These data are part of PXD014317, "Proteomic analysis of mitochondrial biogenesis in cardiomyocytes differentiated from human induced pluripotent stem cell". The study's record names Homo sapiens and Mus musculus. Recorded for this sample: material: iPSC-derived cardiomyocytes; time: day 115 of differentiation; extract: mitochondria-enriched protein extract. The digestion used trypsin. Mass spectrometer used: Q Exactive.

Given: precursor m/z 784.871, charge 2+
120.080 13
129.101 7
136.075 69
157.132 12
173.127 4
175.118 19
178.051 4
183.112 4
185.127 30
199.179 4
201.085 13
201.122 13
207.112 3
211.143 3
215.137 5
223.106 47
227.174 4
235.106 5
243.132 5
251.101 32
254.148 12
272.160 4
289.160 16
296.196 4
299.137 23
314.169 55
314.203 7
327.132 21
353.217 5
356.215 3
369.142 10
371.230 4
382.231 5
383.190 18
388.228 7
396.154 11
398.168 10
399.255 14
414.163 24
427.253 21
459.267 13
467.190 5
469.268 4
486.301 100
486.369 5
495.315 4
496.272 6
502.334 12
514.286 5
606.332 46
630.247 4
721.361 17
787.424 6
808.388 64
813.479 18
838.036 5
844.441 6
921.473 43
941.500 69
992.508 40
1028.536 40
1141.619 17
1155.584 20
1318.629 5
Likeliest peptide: SYYYAISDFAVGGR
Probability correct: 99%
Modifications: none | Elemental formula: C73H101N17O22 | Monoisotopic mass: 1567.7307 Da | Bond coverage: 11 of 13 | Measured neutral mass: 1567.727 Da
Fragment matches: 120.08 is Imm-F, 136.08 is Imm-Y, 157.13 is AI-CO internal, 173.13 is IS-CO internal, 175.12 is y1, 183.11 is IS-H2O internal, 185.13 is AI internal, 201.12 is IS internal, 207.11 is YA-CO internal, 223.11 is a2, 235.11 is YA internal, 251.10 is b2, 254.15 is AIS-H2O internal, 272.16 is AIS internal, 289.16 is y3, 299.14 is YY-CO internal, 327.13 is YY internal, 388.23 is y4, 396.15 is b3-H2O, 398.17 is YYA internal, 414.16 is b3, 459.27 is y5, 606.33 is y6, 630.25 is b5-H2O, 721.36 is y7, 808.39 is y8, 921.47 is y9, 992.51 is y10, 1318.63 is y12